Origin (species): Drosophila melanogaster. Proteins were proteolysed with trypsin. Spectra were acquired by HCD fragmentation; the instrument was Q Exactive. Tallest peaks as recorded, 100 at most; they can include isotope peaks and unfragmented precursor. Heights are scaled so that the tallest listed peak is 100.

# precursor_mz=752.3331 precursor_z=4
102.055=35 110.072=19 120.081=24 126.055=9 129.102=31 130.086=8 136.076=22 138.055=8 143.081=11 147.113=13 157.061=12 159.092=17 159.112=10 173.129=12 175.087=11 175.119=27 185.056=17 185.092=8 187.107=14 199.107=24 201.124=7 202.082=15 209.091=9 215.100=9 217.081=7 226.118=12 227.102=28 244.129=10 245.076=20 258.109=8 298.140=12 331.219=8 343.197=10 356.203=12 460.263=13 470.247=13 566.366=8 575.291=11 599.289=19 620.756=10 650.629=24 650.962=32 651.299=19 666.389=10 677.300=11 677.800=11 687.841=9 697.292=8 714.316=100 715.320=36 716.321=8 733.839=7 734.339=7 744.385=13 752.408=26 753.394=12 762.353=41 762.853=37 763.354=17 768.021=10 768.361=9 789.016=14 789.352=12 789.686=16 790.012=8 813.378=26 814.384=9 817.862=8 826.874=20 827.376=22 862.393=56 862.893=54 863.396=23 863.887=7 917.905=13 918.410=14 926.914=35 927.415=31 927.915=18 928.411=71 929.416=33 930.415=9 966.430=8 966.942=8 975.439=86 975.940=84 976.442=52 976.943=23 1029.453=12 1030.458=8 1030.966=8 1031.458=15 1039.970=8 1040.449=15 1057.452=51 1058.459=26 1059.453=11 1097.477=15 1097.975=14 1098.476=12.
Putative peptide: RAQNEDVDEPEAEGLLYEEEDDERR (0.99)
Molecular formula: C122H188N36O53
Theoretical neutral mass: 3005.3122 Da
Precursor mass error: -3.0 ppm
Backbone bonds with an ion: 18 of 24
Interpreted peaks: imm. E (102.055) | imm. Y (136.076) | y1 (175.119) | EP-28 internal (199.107) | EP-18 internal (209.091) | ED-28 internal (217.081) | EP internal (227.102) | ED internal (245.076) | AEG internal (258.109) | PEA internal (298.140) | y2 (331.219) | b3 (356.203) | y3 (460.263) | b4 (470.247) | y4 (575.291) | b5 (599.289) | y9^2 (620.756) | y16^3 (650.629) | y16^3 iso1 (650.962) | y16^3 iso2 (651.299) | y10^2 (677.300) | b12^2 (677.800) | b6-17 (697.292) | b6 (714.316) | b6 iso1 (715.320) | b6 iso2 (716.321) | y11^2 (733.839) | y11^2 iso1 (734.339) | y12^2 (762.353) | y12^2 iso1 (762.853) | y12^2 iso2 (763.354) | b7 (813.378) | b7 iso1 (814.384) | y13-18^2 (817.862) | y13^2 (826.874) | b15^2 (827.376) | y14^2 (862.393) | y14^2 iso1 (862.893) | y14^2 iso2 (863.396) | y15-18^2 (917.905) | y15-18^2 iso1 (918.410) | y15^2 (926.914) | y15^2 iso1 (927.415) | y15^2 iso2 (927.915) | b8 (928.411) | b8 iso1 (929.416) | b8 iso2 (930.415) | y16-18^2 (966.430) | y16^2 (975.439) | y16^2 iso1 (975.940) | y16^2 iso2 (976.442) | y16^2 iso3 (976.943) | a9 (1029.453) | a9 iso1 (1030.458) | y17-17^2 (1031.458) | y17^2 (1039.970) | b9 (1057.452) | b9 iso1 (1058.459) | y18^2 (1097.477) | y18^2 iso1 (1097.975) | y18^2 iso2 (1098.476)